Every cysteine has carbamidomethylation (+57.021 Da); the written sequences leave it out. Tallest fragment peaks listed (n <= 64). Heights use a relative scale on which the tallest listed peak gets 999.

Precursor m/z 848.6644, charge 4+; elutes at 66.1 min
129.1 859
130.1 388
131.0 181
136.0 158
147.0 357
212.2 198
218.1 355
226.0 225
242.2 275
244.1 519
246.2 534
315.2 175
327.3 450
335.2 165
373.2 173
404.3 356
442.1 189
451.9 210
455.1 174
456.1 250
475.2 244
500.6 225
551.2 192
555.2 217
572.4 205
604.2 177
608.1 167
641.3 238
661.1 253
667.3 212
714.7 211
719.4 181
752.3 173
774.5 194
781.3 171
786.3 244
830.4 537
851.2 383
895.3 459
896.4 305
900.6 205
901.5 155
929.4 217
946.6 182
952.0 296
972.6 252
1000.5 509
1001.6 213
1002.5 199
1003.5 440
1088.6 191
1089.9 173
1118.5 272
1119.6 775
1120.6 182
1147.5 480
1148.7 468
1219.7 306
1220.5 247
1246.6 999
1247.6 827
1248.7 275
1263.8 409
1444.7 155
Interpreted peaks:
- 147.0: y1 +K
- 218.1: y2 +A
- 404.3: y3 +W
- 475.2: y4 +A
- 604.2: y5 +E
- 946.6: y8 +NNN
- 1003.5: y9 +G
- 1118.5: y10 +D
- 1219.7: y11 +T
- 667.3: y12^2 +N
- 952.0: y17^2
- 373.2: b3 +CLV
- 830.4: b7
- 929.4: b8 +V
- 1000.5: b9 +A
- 500.6: b9^2
- 1147.5: b10 +F
- 1246.6: b11 +V
- 129.1: y1-H2O
- 1444.7: y13-NH3
- 641.3: b5-NH3
- 900.6: b16-H2O^2
- 246.2: a2
- 1001.6: b9 13C
- 1247.6: b11 13C
Peptide: CLVEK(+27.99)GDVAFVKDQTVIQNTDGNNNEAWAK
Chance of being right: 50%
Other candidates: CLVEKGDVAFVKDQTVIQNT(+27.99)DGNNNEAWAK (confidence 15%); CLVEKGDVAFVK(+27.99)DQTVIQNTDGNNNEAWAK (confidence 5%)
The site of the modification is ambiguous.
Precursor neutral mass: 3390.628 Da

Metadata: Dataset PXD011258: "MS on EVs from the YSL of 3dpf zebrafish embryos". Sample from Danio rerio. The sample was digested using trypsin. The measurements used LTQ Orbitrap as the mass spectrometer and HCD for fragmentation. Fragment masses are of low resolution, good to about 0.5 m/z.